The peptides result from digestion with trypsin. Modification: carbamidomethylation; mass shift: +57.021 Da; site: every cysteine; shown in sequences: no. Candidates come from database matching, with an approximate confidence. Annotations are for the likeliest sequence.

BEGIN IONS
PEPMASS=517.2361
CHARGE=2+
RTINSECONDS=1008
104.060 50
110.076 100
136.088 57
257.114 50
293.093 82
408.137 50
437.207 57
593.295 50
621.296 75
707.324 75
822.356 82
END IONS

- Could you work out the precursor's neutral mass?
  Computed: 1032.458 Da. Method: (m/z − 1.00728) × 2.

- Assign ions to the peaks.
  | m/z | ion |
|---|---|
| 437.207 | y3+ |
| 593.295 | y5+ |
| 707.324 | y6+ |
| 822.356 | y7+ |

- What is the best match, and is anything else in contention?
  NPDNGVMMR
Match confidence: secure
Runners-up: none

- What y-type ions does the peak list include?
  y3, y5, y6 and y7.

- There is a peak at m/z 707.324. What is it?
  Peak at m/z 707.324, assigned y6+: the last 6 residues (NGVMMR), charge 1+.